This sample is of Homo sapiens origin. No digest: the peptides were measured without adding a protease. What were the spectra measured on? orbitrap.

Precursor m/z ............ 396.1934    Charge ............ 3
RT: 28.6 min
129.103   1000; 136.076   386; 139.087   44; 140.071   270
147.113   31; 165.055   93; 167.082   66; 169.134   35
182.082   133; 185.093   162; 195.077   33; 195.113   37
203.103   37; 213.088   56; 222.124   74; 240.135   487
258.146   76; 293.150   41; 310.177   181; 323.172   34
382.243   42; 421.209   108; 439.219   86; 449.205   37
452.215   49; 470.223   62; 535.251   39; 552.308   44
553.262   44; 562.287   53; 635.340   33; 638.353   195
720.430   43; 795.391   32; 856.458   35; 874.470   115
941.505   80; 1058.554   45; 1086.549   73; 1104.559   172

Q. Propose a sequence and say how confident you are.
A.
* KEM(ox)TEIEKY | 99%

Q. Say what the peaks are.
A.
immonium Y: 136.076
y1: 182.082
b2-H2O: 240.135
b2: 258.146
y2-NH3: 293.150
y2: 310.177
y3-H2O: 421.209
y3: 439.219
y4: 552.308

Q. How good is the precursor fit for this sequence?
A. m/z calculated: 396.1935. Resulting error: -0.3 ppm.